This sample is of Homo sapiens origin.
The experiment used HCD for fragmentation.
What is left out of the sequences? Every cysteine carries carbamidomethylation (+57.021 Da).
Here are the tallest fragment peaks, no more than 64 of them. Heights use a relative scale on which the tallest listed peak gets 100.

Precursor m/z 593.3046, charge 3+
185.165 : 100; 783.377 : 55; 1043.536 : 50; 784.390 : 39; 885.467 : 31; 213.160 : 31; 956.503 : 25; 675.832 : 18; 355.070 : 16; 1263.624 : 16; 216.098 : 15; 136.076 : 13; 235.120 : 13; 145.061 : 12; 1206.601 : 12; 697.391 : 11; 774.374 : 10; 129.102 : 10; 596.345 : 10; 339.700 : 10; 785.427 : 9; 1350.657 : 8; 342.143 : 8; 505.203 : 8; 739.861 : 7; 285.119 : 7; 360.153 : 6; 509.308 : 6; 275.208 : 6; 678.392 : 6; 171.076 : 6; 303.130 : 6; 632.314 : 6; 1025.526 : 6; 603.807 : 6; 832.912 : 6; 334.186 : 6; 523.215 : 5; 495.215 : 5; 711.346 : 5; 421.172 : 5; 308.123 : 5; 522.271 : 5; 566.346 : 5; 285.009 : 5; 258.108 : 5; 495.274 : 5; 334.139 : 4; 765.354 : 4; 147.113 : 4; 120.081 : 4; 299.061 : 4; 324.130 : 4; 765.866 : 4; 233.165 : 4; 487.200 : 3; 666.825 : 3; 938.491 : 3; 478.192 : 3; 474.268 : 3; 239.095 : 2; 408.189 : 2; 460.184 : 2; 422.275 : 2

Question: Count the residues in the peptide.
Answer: Residue count: 18.

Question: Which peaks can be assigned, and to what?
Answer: y1 at 147.113 | y2 at 275.208 | y3 at 422.275 | y4 at 509.308 | y5 at 596.345 | y6 at 697.391 | y8 at 885.467 | y9 at 956.503 | y10 at 1043.536 | y10²⁺ at 522.271 | y11 at 1206.601 | y11²⁺ at 603.807 | y12 at 1263.624 | y12²⁺ at 632.314 | y13 at 1350.657 | y13²⁺ at 675.832 | y14²⁺ at 711.346 | y15²⁺ at 739.861 | y16²⁺ at 783.377 | y17²⁺ at 832.912 | b2 at 213.160 | y1-H2O at 129.102 | y9-H2O at 938.491 | y10-H2O at 1025.526 | y13-H2O²⁺ at 666.825 | y16-H2O²⁺ at 774.374 | a2 at 185.165 | internal SG at 145.061 | internal SGA at 216.098 | internal SGAS at 303.130 | internal SGY at 308.123 | Imm-F at 120.081 | Imm-Y at 136.076

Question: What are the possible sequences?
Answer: LVSGASGYSATSTSSFKK
Conf.: secure
Alternatives: none

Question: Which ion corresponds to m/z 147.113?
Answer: The ion y1 accounts for m/z 147.113: the last residue (K), charge 1+.